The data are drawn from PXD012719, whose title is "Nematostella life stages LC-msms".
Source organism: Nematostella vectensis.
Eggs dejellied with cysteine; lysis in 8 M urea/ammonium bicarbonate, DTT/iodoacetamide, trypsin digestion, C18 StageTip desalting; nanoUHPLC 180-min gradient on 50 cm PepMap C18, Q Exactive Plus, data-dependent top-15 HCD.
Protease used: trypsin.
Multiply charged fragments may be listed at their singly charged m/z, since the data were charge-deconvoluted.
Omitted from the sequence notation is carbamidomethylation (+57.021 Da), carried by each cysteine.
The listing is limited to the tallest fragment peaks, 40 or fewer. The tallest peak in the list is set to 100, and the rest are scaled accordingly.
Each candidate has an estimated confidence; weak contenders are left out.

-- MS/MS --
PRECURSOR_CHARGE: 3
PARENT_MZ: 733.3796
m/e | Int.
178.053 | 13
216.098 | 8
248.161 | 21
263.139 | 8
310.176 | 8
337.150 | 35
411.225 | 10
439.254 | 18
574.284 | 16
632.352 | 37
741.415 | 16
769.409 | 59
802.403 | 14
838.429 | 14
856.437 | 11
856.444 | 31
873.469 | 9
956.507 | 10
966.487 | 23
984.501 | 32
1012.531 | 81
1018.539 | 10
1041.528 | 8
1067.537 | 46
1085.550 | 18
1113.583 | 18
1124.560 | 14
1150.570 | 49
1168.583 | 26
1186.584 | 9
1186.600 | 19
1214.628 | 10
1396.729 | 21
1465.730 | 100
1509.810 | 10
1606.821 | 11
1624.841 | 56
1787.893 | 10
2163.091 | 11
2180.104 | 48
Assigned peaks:
248.161 → y2 +TK
411.225 → y3 +Y
574.284 → y4 +Y
802.403 → y6 +ID
1012.531 → y8 +PL
1113.583 → y9 +T
1214.628 → y10 +T
632.352 → b5
769.409 → b6 +H
856.444 → b7 +S
984.501 → b8 +Q
1085.550 → b9 +T
1186.600 → b10 +T
1396.729 → b12 +PL
1509.810 → b13 +I
1624.841 → b14 +D
1787.893 → b15 +Y
838.429 → b7-H2O
966.487 → b8-H2O
1067.537 → b9-H2O
1168.583 → b10-H2O
1606.821 → b14-H2O
741.415 → a6
956.507 → a8
216.098 → int. SQ
439.254 → int. PLID
Ranked matches:
- RLQAYHSQTTPLIDYYTK: firm
Calculated mass: 2197.1168 Da
Mass error: +0.1 ppm
Intensity explained: 66%
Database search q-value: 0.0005
Source protein: Adenylate kinase (NEMVEDRAFT_v1g140375, A7T0G9)
Protein positions: 184-201
Species: Nematostella vectensis
Observed mass: 2197.117 Da